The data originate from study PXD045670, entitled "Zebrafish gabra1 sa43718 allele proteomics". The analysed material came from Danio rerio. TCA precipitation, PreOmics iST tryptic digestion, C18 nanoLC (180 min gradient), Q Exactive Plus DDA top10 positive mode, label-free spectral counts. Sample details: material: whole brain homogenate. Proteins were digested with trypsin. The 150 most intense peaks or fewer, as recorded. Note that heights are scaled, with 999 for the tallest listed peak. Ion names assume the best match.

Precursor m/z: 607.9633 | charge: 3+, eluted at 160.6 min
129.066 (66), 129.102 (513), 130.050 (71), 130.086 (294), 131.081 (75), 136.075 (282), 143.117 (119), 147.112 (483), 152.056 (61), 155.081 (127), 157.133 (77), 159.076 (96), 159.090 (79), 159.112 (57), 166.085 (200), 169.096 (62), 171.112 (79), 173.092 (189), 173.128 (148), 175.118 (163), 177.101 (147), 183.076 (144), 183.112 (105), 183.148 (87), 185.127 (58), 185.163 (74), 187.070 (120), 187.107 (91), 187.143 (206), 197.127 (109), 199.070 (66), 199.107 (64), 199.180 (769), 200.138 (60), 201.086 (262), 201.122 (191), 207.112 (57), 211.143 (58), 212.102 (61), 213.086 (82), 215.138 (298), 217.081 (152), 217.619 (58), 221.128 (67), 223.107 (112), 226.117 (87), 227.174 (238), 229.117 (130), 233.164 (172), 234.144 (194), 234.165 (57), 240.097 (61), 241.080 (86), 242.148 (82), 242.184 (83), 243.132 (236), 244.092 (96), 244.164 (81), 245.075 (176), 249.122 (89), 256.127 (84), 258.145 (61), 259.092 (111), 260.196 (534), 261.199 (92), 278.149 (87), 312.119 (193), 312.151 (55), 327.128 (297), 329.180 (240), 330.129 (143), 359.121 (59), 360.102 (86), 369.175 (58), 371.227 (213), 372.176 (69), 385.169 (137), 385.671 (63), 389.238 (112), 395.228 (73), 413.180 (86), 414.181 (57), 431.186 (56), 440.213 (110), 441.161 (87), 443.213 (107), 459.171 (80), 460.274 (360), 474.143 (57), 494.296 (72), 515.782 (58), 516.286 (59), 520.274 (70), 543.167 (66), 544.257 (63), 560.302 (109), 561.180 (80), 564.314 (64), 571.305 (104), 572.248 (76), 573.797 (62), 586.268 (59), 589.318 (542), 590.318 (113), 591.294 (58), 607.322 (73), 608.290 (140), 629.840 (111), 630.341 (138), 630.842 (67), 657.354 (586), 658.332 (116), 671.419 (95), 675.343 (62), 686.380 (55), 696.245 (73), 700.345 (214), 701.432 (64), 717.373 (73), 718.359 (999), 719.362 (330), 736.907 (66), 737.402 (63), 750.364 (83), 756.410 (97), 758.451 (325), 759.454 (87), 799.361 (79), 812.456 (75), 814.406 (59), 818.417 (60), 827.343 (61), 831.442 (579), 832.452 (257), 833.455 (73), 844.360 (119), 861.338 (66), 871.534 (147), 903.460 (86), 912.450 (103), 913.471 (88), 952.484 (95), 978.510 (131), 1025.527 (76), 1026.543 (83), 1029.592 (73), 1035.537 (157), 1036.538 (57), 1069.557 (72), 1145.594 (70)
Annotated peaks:
147.112 → y1
260.196 → y2
389.238 → y3
460.274 → y4
589.318 → y5
718.359 → y6
831.442 → y7
978.510 → y8
1035.537 → y9
227.174 → b2
586.268 → b5
844.360 → b8
129.102 → y1-H2O
130.086 → y1-NH3
242.184 → y2-H2O
371.227 → y3-H2O
571.305 → y5-H2O
700.345 → y6-H2O
827.343 → b8-NH3
199.180 → a2
312.119 → int(EEA-H2O)
330.129 → int(EEA)
359.121 → int(EDN)
360.102 → int(DED)
372.176 → int(IEE)
443.213 → int(IEEA)
459.171 → int(EEAE)
474.143 → int(DEDN)
261.199 → y2 M+1
590.318 → y5 M+1
719.362 → y6 M+1
832.452 → y7 M+1
833.455 → y7 M+2
1036.538 → y9 M+1
Top candidate: IIDEDNSGFIEEAELK [almost certain]
Monoisotopic mass: 1820.8680 Da
Error: +0.0 ppm
Share of listed intensity explained: 40%
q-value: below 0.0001
Protein's organism: Danio rerio
Neutral mass: 1820.868 Da
Order taken from the database: D3-D5, N6-S7